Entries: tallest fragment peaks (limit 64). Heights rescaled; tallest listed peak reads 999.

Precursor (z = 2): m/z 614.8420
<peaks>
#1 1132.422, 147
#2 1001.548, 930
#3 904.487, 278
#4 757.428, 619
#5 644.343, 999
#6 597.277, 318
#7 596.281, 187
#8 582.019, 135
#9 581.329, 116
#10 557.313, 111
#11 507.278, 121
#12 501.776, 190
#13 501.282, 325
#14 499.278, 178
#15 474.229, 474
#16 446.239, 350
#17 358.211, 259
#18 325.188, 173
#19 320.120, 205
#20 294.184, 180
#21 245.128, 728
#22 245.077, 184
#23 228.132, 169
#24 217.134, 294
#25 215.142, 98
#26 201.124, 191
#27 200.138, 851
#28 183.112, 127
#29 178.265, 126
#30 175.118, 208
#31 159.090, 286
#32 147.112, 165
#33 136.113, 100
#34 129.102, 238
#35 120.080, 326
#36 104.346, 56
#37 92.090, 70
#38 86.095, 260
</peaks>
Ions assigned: 147.112 is y1, 446.239 is y4, 644.343 is y6, 757.428 is y7, 904.487 is y8, 1001.548 is y9, 501.282 is y9++, 228.132 is b2, 325.188 is b3, 129.102 is y1-H2O, 201.124 is y2-NH3, 200.138 is a2, 217.134 is PF-CO internal, 245.128 is PF internal, 358.211 is LPF internal, 86.095 is Imm-L/I, 120.080 is Imm-F
Assignment: NLPFLPTPMAK
Probability: 99%
Molecular formula: C58H93N13O14S
Monoisotopic mass: 1227.6686 Da
Precursor error: +0.7 ppm
Matched intensity: 66%
Cleavages seen: 6 of 10
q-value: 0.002
Neutral mass: 1227.669 Da

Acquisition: Recorded for this sample: organism: Saccharomyces cerevisiae. The digest was prepared with trypsin. Acquired with HCD fragmentation.